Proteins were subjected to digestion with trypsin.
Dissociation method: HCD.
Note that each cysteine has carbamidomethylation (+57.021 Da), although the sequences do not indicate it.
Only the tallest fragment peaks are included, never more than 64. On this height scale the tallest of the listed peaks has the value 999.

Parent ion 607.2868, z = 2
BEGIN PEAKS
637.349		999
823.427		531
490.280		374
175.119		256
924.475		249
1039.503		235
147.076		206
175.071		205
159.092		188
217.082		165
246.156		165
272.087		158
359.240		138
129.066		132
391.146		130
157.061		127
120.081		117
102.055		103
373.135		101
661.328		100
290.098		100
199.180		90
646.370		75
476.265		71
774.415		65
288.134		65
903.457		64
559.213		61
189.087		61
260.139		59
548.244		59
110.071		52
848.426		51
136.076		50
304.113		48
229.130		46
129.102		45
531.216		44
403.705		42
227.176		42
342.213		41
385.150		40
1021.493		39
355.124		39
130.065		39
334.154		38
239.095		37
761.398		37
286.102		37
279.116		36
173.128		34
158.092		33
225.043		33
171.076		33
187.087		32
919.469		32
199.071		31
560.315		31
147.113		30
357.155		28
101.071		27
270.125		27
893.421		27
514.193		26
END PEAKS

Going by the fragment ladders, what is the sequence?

The precursor is at m/z 607.2868, its charge is 2+, and its neutral mass is 1212.559 Da.

Take water plus a proton (19.018) as the start and read the y series from the C-terminus:
y1 175.119: +156.101 = R
y2 246.156: +71.037 = A
y3 359.240: +113.084 = L/I
y4 490.280: +131.040 = M
y5 637.349: +147.069 = F
y6 823.427: +186.078 = W
y7 924.475: +101.048 = T
y8 1039.503: +115.028 = D
Delta mass, final y ion to intact peptide (MH+): 174.06 = a mass that would fit S + S

b ladder, read from the N-terminal end, beginning with a proton (1.007):
b2 175.071: +174.064 = a mass that would fit S + S
b3 290.098: +115.027 = D
b4 391.146: +101.048 = T

Combined: [174.064 Da]DTWFMLAR. These steps give only the mass of each gap. Read L as L or I.

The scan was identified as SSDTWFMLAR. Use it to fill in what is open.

174.064 = SS (calculated 174.064)
Whole peptide: calculated 1212.560 Da, measured 1212.559.

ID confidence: 99%
Fragment assignments: y5 at 637.349; y6 at 823.427; y4 at 490.280; y1 at 175.119; y7 at 924.475; y8 at 1039.503; a2 at 147.076; b2 at 175.071; immonium W at 159.092; internal DT at 217.082; y2 at 246.156; b3-H2O at 272.087; y3 at 359.240; b4 at 391.146; b2-H2O at 157.061; immonium F at 120.081; b4-H2O at 373.135; b3 at 290.098; internal TW at 288.134; b5-H2O at 559.213; internal DT-CO at 189.087; internal TW-CO at 260.139; internal SDT at 304.113; y2-NH3 at 229.130; y6-NH3²⁺ at 403.705; y3-NH3 at 342.213; y8-H2O at 1021.493; internal WF at 334.154; internal SDT-H2O at 286.102; internal FM at 279.116; y1-NH3 at 158.092; internal DT-H2O at 199.071; internal TW-H2O at 270.125